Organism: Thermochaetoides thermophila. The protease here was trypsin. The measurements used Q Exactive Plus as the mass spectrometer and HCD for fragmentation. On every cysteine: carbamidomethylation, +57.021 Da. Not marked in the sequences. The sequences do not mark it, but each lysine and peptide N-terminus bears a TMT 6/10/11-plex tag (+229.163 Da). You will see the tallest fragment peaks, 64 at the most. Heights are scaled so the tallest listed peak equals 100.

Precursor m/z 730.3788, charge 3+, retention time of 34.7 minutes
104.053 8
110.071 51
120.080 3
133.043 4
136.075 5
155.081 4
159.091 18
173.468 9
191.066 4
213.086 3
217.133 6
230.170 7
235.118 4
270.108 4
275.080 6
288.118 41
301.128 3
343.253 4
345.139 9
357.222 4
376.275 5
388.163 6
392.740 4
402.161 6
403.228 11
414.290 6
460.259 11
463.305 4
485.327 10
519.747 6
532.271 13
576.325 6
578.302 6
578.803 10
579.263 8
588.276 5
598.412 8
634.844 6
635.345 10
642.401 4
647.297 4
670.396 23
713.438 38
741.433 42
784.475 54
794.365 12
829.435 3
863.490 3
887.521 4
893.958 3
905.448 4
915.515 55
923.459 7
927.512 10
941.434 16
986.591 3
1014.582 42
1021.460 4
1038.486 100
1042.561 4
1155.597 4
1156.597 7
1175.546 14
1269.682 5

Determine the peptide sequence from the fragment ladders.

Precursor (3+) at m/z 730.3788: neutral mass 2188.115 Da.

y series, C-terminal residue first, counted from water plus a proton (19.018):
y 403.228: +384.210 = a gap (residues unknown)
y 532.271: +129.043 = E
y 647.297: +115.026 = D
y 794.365: +147.068 = F
y 941.434: +147.069 = F
y 1038.486: +97.052 = P
y 1175.546: +137.060 = H
Intact peptide (MH+) less the final y ion: 1013.58 = a gap (residues unknown)

Starting from a proton (1.007), the b series reads from the N-terminus:
b1 343.253: +342.246 = L/I with the terminal +229.16
b2 414.290: +71.037 = A
b3 485.327: +71.037 = A
b4 598.412: +113.085 = L/I
b5 713.438: +115.026 = D
b6 784.475: +71.037 = A
b7 915.515: +131.040 = M
b8 1014.582: +99.067 = V

That gives LAALDAMVHPFFDE[gap 384.210]; these steps do not settle the rest. Leu and Ile weigh the same, so both are written L.

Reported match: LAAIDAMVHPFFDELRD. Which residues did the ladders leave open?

LRD accounts for the 384.210 gap (calc. 384.212).
Calculated mass 2188.119 Da; observed 2188.115 Da.

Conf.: 99%
What each peak is: 104.053: imm(M), 110.071: imm(H), 120.080: imm(F), 230.170: cleaved tag, 235.118: int HP, 343.253: b1, 403.228: y3, 414.290: b2, 485.327: b3, 519.747: y8²⁺, 532.271: y4, 576.325: b9²⁺, 588.276: y9²⁺, 598.412: b4, 647.297: y5, 713.438: b5, 784.475: b6, 794.365: y6, 829.435: b13²⁺, 887.521: a7, 893.958: b14²⁺, 915.515: b7, 941.434: y7, 986.591: a8, 1014.582: b8, 1021.460: y8-NH3, 1038.486: y8, 1175.546: y9